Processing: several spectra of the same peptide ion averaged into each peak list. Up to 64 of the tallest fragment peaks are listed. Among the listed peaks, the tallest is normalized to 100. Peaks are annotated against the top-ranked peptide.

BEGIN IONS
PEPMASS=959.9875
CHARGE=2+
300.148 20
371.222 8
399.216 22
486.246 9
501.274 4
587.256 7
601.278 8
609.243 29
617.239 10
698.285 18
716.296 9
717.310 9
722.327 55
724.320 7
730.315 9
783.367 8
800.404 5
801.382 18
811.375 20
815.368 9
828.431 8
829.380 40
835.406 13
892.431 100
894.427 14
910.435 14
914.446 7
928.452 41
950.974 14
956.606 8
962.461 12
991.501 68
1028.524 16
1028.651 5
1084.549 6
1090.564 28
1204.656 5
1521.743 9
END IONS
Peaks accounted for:
y5: 609.243
y6: 722.327
y7: 835.406
y8: 892.431
y9: 991.501
y10: 1090.564
b3: 300.148
b4: 399.216
b5: 486.246
b6: 601.278
b7: 716.296
b8: 829.380
b9: 928.452
b11: 1084.549
y8-CH4SO: 828.431
y15-H2O^2: 801.382
b7-H2O: 698.285
b8-H2O: 811.375
b9-H2O: 910.435
a4: 371.222
prec-H2O^2: 950.974
Top hit: GELVSDN[+0.9840]LVVGIIDEAM[+15.9949]K - 0.99
Chemical formula: C82H139N19O31S | Intensity explained: 79% | Cleavages seen: 11 of 17 | Order not shown by the fragments: G1-L3, D14-K18

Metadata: organism=Zea mays. The experiment used CID for fragmentation.